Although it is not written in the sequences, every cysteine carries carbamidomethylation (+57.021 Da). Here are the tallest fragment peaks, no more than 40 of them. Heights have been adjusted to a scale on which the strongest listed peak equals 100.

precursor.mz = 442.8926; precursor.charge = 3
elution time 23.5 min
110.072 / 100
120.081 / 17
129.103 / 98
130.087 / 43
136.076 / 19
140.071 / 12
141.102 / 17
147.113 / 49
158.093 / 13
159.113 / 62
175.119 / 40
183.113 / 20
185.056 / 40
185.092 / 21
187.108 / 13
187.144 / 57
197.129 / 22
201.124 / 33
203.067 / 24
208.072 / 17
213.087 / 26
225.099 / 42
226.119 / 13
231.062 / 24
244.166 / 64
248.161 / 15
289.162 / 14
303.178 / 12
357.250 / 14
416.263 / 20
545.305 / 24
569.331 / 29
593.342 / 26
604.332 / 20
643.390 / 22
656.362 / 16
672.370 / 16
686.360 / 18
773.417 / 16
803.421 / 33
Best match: SVEAHCGAVLAGR (confidence 0.99)
PTMs: only the fixed ones
Formula: C54H91N19O18S
Calculated mass: 1325.6510 Da
Cleavages seen: 6 of 12
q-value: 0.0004
Measured neutral mass: 1325.656 Da
Order not fixed by the main ion series: S1-V2, E3-H5, G7-V9, A11-G12
Fragment matches: 110.072 -> immonium H, 158.093 -> y1-NH3, 159.113 -> a2, 175.119 -> y1, 187.108 -> b2, 303.178 -> y3, 416.263 -> y4, 643.390 -> y7, 803.421 -> y8

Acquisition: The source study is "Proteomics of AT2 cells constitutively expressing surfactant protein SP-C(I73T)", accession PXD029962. organism=Mus musculus. Conditions of this sample: strain: C57BL/6J; material: isolated lung alveolar type 2 cells; genotype: Sftpc I73T knock-in (I73T/CreERT). The enzyme used for digestion was trypsin. Mass spectrometer Q Exactive HF, fragmentation HCD.